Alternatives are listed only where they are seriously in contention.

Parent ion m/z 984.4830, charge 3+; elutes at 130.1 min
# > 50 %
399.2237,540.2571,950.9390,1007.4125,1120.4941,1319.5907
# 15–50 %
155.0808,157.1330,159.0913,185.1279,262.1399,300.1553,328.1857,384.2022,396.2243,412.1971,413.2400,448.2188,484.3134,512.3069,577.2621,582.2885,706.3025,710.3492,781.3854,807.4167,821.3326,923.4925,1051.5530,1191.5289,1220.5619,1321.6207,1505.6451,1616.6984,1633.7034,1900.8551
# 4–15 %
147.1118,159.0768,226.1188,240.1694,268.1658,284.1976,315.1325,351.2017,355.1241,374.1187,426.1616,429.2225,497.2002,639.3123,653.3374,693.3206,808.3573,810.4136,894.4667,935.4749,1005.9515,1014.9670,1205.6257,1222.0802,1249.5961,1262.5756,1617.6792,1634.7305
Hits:
1) ALVDLPAGWQPGIQE(cam)GAALWDEEWDK (90%)
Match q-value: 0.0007; Neutral mass: 2950.427 Da; Order not fixed by the main ion series: A1-L2, P6-W9, P11-G12
Fragment matches:
1007.4125: y7
950.9390: y16++
540.2571: internal PAGWQ
399.2237: b4
1120.4941: y8
1319.5907: y11
821.3326: y6
185.1279: b2
1191.5289: y9
1051.5530: b10
448.2188: y3
512.3069: b5
157.1330: a2
706.3025: y5
159.0913: imm(W)
1900.8551: y16
396.2243: internal QPGI
1220.5619: y21++
328.1857: internal LVD
262.1399: y2
577.2621: y4
923.4925: b9
155.0808: internal PG
582.2885: internal PGIQE(cam)
1505.6451: y12
412.1971: internal WQP
484.3134: a5
1616.6984: y13-NH3
1633.7034: y13
1005.9515: y17-H2O++
639.3123: internal PGIQE(cam)G
268.1658: internal PGI
1262.5756: y10
226.1188: internal QP
808.3573: y13-H2O++
1205.6257: b12
147.1118: y1
284.1976: b3
1014.9670: y17++
374.1187: internal DEE

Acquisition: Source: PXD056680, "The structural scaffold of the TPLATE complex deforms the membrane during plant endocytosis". Taxon: Arabidopsis thaliana. Proteolysis was carried out with trypsin.